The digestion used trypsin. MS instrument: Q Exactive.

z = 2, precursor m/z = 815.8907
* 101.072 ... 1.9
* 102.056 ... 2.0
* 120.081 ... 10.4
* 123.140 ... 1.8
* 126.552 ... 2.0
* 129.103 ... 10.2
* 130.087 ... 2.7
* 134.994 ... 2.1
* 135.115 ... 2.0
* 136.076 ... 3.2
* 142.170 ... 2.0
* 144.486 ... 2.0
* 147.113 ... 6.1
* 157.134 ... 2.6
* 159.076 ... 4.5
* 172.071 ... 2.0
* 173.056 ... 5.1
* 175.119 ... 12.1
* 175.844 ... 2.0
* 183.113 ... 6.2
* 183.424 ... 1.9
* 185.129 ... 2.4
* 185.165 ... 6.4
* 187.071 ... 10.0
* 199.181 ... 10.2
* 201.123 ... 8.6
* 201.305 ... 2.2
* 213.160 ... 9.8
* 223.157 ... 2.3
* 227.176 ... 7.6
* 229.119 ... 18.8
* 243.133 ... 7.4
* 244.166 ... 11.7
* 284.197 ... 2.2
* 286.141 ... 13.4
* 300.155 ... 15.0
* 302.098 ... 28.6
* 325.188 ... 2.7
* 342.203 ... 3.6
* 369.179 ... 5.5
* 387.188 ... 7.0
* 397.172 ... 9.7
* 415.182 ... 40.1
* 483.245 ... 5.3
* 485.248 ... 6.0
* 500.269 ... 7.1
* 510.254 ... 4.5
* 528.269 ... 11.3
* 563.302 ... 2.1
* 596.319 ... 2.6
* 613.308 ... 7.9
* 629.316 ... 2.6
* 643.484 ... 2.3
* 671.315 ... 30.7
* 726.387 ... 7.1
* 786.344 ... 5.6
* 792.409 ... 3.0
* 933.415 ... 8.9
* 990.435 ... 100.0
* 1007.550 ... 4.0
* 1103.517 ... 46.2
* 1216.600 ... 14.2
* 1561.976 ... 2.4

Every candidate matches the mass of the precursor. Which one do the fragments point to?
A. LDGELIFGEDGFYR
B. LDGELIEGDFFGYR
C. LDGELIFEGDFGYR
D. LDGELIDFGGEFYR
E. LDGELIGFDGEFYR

E, peptide LDGELIGFDGEFYR.

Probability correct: 99%
Matched peaks:
y8: 990.435
y9: 1103.517
b4: 415.182
y5: 671.315
int DGE: 302.098
b2: 229.119
int GEL: 300.155
y10: 1216.600
b3: 286.141
y1: 175.119
b5: 528.269
immonium F: 120.081
int LI-CO: 199.181
int GE: 187.071
b4-H2O: 397.172
y7: 933.415
a2: 201.123
int LI: 227.176
int EL: 243.133
a5: 500.269
a4: 387.188
y3: 485.248
y6: 786.344
int DG: 173.056
b5-H2O: 510.254
int GE-CO: 159.076
immonium Y: 136.076
int LIG: 284.197
immonium E: 102.056